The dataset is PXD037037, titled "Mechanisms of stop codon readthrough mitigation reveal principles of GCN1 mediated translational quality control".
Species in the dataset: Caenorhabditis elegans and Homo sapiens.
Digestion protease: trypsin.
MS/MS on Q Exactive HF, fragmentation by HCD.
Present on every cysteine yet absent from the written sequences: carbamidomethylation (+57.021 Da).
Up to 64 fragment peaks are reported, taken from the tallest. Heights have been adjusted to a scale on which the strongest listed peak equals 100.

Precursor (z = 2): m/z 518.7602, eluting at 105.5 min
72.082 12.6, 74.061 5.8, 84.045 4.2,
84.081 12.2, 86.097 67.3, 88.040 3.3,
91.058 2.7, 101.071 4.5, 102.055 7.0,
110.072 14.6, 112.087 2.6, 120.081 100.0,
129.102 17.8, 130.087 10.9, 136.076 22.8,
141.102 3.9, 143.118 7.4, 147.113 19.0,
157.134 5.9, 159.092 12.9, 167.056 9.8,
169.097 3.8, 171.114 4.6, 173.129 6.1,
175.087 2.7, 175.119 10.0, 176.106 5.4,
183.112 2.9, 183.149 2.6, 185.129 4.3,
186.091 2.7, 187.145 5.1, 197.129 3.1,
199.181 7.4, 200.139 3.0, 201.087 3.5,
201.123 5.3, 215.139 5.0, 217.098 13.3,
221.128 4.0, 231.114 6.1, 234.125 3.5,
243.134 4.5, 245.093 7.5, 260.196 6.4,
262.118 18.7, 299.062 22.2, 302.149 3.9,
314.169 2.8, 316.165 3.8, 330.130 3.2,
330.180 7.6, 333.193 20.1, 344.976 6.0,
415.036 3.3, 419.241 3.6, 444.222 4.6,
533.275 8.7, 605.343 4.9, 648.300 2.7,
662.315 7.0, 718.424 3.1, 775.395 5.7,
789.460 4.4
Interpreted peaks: 84.045: E-H2O immonium, 84.081: K-NH3 immonium, 86.097: L/I immonium, 102.055: E immonium, 120.081: F immonium, 129.102: y1-H2O, 130.087: y1-NH3, 147.113: y1, 159.092: W immonium, 201.087: int. EA, 215.139: int. LE-CO, 234.125: a2, 243.134: int. LE, 245.093: b2-NH3, 262.118: b2, 314.169: int. LEA, 316.165: y2-NH3, 330.130: int. EAE, 333.193: y2, 444.222: y3-H2O, 533.275: y4, 662.315: y5, 775.395: y6
Call: FNLEAEWK [99%]
Modified residues: none; Formula: C49H69N11O14; Matched intensity: 58%; Observed mass: 1035.506 Da; Order not fixed by the main ion series: F1-N2, A5-E6